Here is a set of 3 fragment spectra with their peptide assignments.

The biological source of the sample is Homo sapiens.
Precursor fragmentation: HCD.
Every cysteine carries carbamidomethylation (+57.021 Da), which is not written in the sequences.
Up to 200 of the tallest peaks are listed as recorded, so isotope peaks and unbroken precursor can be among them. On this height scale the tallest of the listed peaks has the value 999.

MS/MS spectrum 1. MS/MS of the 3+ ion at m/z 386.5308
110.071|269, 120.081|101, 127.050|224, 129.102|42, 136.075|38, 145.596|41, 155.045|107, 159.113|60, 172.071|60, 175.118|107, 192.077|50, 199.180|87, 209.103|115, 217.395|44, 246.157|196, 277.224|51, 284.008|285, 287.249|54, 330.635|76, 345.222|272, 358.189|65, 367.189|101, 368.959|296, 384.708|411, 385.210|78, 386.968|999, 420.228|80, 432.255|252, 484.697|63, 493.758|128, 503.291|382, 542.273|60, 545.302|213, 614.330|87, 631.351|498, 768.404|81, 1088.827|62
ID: GNFAHQASVAR
ID confidence: secure
Calculated mass: 1156.5738 Da | Precursor error: -2.7 ppm | Share of listed intensity explained: 54% | Cleavages seen: 9 of 10 | Organism: Homo sapiens
Annotated peaks:
ion	m/z
H immonium	110.071
F immonium	120.081
b2-NH3	155.045
b2	172.071
y1	175.118
internal AH	209.103
y2	246.157
y3	345.222
y7(2+)	384.708
y7(2+)+i	385.210
y8(2+)	420.228
y4	432.255
y9(2+)	493.758
y5	503.291
y10-NH3(2+)	542.273
y6-NH3	614.330
y6	631.351
y7	768.404

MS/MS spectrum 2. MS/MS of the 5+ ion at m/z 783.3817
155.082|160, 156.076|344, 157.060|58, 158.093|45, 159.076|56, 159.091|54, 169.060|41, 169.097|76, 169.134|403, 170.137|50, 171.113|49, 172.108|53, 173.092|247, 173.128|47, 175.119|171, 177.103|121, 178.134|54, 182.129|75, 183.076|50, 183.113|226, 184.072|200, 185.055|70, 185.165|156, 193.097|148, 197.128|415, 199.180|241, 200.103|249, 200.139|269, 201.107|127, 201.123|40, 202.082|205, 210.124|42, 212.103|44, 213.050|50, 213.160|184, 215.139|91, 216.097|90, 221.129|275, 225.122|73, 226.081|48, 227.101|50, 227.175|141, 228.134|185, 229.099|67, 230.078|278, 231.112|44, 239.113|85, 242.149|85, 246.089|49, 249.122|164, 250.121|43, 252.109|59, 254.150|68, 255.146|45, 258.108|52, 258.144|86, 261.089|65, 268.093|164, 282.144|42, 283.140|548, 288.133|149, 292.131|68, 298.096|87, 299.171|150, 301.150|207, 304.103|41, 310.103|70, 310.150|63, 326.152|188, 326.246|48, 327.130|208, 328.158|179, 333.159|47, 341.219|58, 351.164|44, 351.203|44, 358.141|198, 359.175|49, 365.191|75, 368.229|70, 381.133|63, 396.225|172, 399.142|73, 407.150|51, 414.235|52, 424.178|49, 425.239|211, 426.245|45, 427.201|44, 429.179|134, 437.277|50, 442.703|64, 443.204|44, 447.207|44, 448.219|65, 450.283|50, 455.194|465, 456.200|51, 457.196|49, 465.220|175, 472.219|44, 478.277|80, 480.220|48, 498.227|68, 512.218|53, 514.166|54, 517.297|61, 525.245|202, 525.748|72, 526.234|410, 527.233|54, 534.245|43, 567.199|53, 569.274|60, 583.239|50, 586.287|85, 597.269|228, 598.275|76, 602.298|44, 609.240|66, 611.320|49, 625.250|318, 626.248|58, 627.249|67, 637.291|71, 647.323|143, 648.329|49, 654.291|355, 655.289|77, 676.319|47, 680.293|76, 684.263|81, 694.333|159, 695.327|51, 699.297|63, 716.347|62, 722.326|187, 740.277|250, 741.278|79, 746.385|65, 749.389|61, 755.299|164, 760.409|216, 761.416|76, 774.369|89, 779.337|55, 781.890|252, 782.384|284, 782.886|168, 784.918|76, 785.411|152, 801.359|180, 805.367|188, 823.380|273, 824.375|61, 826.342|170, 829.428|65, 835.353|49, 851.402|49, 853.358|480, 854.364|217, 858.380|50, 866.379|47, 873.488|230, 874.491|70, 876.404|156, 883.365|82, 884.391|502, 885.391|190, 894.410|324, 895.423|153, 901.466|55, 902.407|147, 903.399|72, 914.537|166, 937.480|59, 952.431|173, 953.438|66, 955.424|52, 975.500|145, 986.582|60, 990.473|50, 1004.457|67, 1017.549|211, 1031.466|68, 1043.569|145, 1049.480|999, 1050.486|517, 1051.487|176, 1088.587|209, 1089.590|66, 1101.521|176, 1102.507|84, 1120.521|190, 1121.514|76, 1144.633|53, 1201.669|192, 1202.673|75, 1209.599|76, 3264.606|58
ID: NDPPMEAAGFTAQVIILNHPGQISAGYAPVLDCHTAH
ID confidence: probable
Calculated mass: 3911.8723 Da | Precursor error: -0.1 ppm | Share of listed intensity explained: 41% | Cleavages seen: 16 of 36 | Organism: Homo sapiens
Annotated peaks:
ion	m/z
y1	156.076
internal AAG	200.103
a2	202.082
b2-NH3	213.050
internal SAG	216.097
b2	230.078
internal PGQ	283.140
internal AGY	292.131
internal AQV	299.171
internal TAQ	301.150
b3-NH3	310.103
y3-H2O	310.150
internal PPM	326.152
b3	327.130
y3	328.158
internal QVI	341.219
internal PME	358.141
internal LNH	365.191
internal CHT-H2O	381.133
internal PGQI	396.225
internal CHT	399.142
b4-NH3	407.150
b4	424.178
internal PVLD	425.239
internal PVLD+i	426.245
internal PMEA	429.179
y4-H2O	447.207
internal FTAQ	448.219
internal PPME	455.194
internal PPME+i	456.200
y4	465.220
internal ILNH	478.277
y9(2+)	525.245
y9(2+)+i	525.748
internal PPMEA	526.234
internal PPMEA+i	527.233
internal PPMEAA	597.269
internal PPMEAA+i	598.275
y5	625.250
y5+i	626.248
b6	684.263
internal PVLDCH	722.326
y6	740.277
y6+i	741.278
b7	755.299
b8	826.342
y7-H2O	835.353
y7	853.358
y7+i	854.364
b9	883.365
y8	952.431
y8+i	953.438
y9-H2O	1031.466
y9	1049.480
y9+i	1050.486
y9+2i	1051.487
y10-H2O	1102.507
y10	1120.521
y10+i	1121.514

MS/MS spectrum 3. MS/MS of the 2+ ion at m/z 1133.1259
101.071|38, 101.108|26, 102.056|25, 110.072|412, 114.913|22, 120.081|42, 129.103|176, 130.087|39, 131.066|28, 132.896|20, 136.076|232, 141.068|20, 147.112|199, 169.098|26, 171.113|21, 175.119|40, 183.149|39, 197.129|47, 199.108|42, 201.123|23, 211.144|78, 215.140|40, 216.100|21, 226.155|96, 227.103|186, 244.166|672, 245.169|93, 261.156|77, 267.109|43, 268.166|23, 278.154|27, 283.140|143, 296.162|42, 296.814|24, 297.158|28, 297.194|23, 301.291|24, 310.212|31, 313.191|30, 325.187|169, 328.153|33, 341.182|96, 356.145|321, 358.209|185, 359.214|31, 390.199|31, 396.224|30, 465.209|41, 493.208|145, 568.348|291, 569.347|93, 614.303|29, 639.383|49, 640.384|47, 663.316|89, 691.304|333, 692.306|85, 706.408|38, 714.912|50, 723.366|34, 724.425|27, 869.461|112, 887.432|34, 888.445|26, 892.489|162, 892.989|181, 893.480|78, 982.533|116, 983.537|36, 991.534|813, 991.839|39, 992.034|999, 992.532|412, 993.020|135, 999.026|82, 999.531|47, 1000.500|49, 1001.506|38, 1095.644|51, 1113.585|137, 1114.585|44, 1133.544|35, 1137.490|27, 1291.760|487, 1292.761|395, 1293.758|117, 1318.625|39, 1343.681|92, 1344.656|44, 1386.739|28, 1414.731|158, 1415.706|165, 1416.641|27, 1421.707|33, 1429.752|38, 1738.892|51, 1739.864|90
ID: [Acetyl]-LRVAPEEHPVLLTEAPLNPK
ID confidence: probable
Calculated mass: 2264.2529 Da | Precursor error: -6.9 ppm | Share of listed intensity explained: 44% | Cleavages seen: 10 of 19
Annotated peaks:
ion	m/z
K immonium	101.108
E immonium	102.056
H immonium	110.072
y1-H2O	129.103
y1-NH3	130.087
y1	147.112
y2-H2O	226.155
y2	244.166
y2+i	245.169
internal VAP	268.166
internal PVL	310.212
internal PLN	325.187
y3-NH3	341.182
internal PEE	356.145
y3	358.209
y3+i	359.214
internal APLN	396.224
internal PEEH	493.208
y5	568.348
y5+i	569.347
y6	639.383
y13-NH3(2+)	706.408
y13(2+)	714.912
y8	869.461
y16(2+)	892.489
y16(2+)+i	892.989
y10	1095.644
y12	1291.760
y12+i	1292.761
y12+2i	1293.758